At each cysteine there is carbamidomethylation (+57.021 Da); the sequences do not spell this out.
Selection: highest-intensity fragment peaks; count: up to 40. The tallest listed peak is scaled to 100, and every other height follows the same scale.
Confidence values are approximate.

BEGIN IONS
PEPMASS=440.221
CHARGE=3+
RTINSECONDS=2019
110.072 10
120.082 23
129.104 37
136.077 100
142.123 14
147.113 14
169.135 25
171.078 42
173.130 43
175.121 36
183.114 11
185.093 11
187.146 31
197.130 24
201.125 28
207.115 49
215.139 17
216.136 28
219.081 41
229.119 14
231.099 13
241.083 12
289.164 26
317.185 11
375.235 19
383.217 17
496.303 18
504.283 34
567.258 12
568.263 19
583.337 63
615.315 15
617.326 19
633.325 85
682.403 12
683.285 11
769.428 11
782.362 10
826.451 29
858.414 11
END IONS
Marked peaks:
175.121	y1
383.217	y3
496.303	y4
583.337	y5
682.403	y6
769.428	y7
826.451	y8
207.115	a2
110.072	imm. H
136.077	imm. Y
Sequence: AYEEGSVSLHAR
Confidence in the match: 0.99
Could also be: none
Modified residues: none; Formula: C56H87N17O20; Residues the ladder does not order: A1-E4, H10-A11

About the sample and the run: Cleaved with trypsin. Instrument used: Orbitrap Fusion Lumos. Fragmentation used: HCD.